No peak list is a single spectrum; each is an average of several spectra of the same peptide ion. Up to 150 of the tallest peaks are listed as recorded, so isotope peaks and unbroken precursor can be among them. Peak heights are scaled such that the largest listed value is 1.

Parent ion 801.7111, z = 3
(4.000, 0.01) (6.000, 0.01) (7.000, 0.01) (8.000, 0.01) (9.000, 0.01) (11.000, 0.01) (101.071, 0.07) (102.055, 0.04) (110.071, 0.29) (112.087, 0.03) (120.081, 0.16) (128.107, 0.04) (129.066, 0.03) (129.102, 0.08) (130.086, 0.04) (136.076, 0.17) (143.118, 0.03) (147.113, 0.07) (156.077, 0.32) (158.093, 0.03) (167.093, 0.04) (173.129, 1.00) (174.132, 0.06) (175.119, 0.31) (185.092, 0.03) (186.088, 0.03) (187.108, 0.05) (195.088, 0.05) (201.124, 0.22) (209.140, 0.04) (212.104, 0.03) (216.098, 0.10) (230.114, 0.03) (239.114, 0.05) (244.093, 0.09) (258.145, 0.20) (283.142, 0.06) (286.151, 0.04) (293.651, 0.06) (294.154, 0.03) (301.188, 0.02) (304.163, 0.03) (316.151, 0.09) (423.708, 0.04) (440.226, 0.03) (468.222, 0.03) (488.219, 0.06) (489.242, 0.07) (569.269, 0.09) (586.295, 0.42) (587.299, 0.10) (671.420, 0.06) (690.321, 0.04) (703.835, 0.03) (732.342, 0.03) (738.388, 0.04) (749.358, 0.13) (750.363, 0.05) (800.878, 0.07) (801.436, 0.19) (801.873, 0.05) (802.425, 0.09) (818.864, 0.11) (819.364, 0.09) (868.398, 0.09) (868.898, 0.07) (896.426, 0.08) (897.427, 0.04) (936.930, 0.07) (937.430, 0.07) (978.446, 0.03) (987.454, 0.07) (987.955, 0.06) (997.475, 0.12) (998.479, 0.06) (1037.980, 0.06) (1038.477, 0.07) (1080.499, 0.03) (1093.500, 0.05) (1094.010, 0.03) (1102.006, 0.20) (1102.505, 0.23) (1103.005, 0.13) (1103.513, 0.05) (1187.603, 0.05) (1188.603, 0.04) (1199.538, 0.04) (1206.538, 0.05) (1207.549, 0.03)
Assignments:
* 173.129 = a2
* 586.295 = y5
* 175.119 = y1
* 110.071 = Imm-H
* 1102.505 = y21++ M+1
* 201.124 = b2
* 258.145 = b3
* 1102.006 = y21++
* 136.076 = Imm-Y
* 120.081 = Imm-F
* 749.358 = y6
* 1103.005 = y21++ M+2
* 997.475 = y8
* 818.864 = y15++
* 587.299 = y5 M+1
* 569.269 = y5-NH3
* 819.364 = y15++ M+1
* 868.398 = y16++
* 896.426 = y7
* 101.071 = Imm-Q
* 937.430 = y17++ M+1
* 936.930 = y17++
* 868.898 = y16++ M+1
* 1038.477 = y19++ M+1
* 489.242 = y4
* 987.454 = y18++
* 987.955 = y18++ M+1
* 293.651 = y5++
* 174.132 = a2 M+1
* 1037.980 = y19++
* 998.479 = y8 M+1
* 283.142 = int. PGQ
* 1093.500 = y21-NH3++
* 1103.513 = y21++ M+3
* 750.363 = y6 M+1
* 239.114 = int. TH
* 102.055 = Imm-E
* 286.151 = y2-H2O
* 897.427 = y7 M+1
* 230.114 = int. GAT
* 1094.010 = y21-NH3++ M+1
* 978.446 = y18-H2O++
* 186.088 = int. GQ
* 212.104 = int. GAT-H2O
* 112.087 = Imm-R-NH3
* 158.093 = y1-NH3
* 703.835 = b15++
* 304.163 = y2
* 129.066 = int. GA
* 294.154 = int. HVG
Match: SIGATTHVGVTASSDTFYPGQER and a sodium ion in place of a proton (+21.982 Da), position not fixed by the fragments (very high)

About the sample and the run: Species of origin: Escherichia coli. Precursor fragmentation: HCD.